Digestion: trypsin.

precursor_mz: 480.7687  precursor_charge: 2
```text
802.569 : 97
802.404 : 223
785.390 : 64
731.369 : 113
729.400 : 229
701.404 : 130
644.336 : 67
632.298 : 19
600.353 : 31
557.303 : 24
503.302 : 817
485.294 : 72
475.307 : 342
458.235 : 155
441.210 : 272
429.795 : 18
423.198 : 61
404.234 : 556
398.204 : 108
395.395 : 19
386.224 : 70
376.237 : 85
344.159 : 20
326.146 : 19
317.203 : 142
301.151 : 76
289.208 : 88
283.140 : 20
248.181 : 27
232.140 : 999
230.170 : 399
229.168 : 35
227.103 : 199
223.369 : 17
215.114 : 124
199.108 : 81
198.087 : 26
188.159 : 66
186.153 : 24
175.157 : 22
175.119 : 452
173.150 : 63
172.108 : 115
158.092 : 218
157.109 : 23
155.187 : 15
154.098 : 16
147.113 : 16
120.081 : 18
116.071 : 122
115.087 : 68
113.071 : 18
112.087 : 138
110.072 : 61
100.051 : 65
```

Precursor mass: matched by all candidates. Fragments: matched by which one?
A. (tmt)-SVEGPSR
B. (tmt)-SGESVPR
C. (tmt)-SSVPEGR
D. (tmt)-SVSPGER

Candidate C, (tmt)-SSVPEGR. Matches (b and y ions) = 3 for A, 3 for B, 10 for C and 6 for D.

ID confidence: very strong, 99%
Ion assignments: imm R-NH3 at 112.087, y1-H2O at 157.109, y1-NH3 at 158.092, y1 at 175.119, int. PE-CO at 199.108, y2-NH3 at 215.114, int. PE at 227.103, tag ion at 230.170, y2 at 232.140, a1 at 289.208, b1 at 317.203, y3-NH3 at 344.159, a2 at 376.237, b2-H2O at 386.224, b2 at 404.234, y4-NH3 at 441.210, y4 at 458.235, a3 at 475.307, b3-H2O at 485.294, b3 at 503.302, y5 at 557.303, b4 at 600.353, y6 at 644.336, a5 at 701.404, b5 at 729.400